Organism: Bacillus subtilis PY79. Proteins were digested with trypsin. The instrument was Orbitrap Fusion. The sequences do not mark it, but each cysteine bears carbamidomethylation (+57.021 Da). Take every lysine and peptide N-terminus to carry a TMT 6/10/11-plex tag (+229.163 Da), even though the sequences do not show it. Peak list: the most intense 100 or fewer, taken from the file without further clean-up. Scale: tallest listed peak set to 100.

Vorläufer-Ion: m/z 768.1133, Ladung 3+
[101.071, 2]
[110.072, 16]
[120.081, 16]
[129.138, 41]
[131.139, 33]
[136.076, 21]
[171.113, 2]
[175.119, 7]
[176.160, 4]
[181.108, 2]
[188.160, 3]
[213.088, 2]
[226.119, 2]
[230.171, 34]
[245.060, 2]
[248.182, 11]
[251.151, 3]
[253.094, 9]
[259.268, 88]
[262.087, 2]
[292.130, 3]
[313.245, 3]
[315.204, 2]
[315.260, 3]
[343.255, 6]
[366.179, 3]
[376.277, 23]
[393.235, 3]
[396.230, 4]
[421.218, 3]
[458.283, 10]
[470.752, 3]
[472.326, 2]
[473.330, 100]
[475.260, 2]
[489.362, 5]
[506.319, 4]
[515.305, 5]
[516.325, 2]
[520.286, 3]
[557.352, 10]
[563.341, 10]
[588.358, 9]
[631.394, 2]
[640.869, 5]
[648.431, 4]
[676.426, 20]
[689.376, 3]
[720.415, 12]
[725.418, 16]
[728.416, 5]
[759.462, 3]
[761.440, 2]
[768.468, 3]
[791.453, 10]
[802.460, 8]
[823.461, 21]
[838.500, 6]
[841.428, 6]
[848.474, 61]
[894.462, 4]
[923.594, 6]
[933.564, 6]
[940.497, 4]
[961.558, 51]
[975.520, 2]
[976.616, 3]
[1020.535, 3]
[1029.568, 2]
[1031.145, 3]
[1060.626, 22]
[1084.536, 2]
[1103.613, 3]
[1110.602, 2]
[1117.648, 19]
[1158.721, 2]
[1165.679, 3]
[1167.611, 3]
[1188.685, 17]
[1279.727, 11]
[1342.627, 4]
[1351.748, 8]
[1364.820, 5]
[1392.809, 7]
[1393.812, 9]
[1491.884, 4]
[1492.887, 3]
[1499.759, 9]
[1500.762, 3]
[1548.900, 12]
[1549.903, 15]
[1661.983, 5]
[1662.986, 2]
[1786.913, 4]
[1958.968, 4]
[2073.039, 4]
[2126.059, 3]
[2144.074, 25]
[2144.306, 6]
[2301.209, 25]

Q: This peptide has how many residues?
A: 17 residues in total.

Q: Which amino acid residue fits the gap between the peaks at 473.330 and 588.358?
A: The two peaks differ by 115.028; this matches aspartate (D), residue mass 115.027.

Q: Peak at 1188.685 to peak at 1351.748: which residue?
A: The step is 163.063; tyrosine (Y) has residue mass 163.063 and matches it.

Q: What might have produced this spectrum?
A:
- LN(deam)VYAGLVGAYIIHDPK (99%)

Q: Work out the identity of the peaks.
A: imm. H = 110.072; reporter = 129.138; reporter = 131.139; imm. Y = 136.076; internal GL = 171.113; internal DP = 213.088; tag ion = 230.171; internal IH = 251.151; internal HD = 253.094; internal YAG = 292.130; a1+ = 315.260; b1+ = 343.255; internal IHD = 366.179; y1+ = 376.277; b2+ = 458.283; y2+ = 473.330; b3+ = 557.352; y3+ = 588.358; b4+ = 720.415; y4+ = 725.418; b5+ = 791.453; y5+ = 838.500; b6+ = 848.474; a7+ = 933.564; b7+ = 961.558; b8+ = 1060.626; b9+ = 1117.648; b10+ = 1188.685; b11+ = 1351.748

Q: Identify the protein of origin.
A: Laccase (cotA, P07788), residues 162 to 178.